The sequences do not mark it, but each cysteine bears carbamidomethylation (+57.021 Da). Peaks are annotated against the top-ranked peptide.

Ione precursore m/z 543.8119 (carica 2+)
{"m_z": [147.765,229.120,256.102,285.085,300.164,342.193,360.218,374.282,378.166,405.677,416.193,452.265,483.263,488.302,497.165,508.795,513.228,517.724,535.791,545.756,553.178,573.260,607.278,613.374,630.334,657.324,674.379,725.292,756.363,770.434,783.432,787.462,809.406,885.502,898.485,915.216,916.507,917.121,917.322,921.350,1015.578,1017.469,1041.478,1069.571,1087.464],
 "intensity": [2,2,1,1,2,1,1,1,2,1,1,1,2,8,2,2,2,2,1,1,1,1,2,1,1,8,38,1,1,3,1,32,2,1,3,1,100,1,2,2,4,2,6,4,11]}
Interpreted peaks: 488.30 y4, 674.38 y5 +W, 787.46 y6 +I, 916.51 y7 +E, 1015.58 y8 +V, 770.43 y6-17, 898.49 y7-18, 809.41 b7-18
Peptide candidates: {"AVEIWDILK": "secure"}
Mods: none; Precursor error: -2.6 ppm; Bonds covered: 5 of 8; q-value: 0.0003; From protein: FMN hydroxy acid dehydrogenase domain-containing protein (PDIGIT_LOCUS1343, A0A9W4U2P7); Residues: 247-255; Organism: Periconia digitata; Residues whose order the peaks leave open: D6-K9

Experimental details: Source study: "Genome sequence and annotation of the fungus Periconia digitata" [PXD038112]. Sample species: Periconia digitata. The sample was digested using trypsin. Data acquired on timsTOF Pro.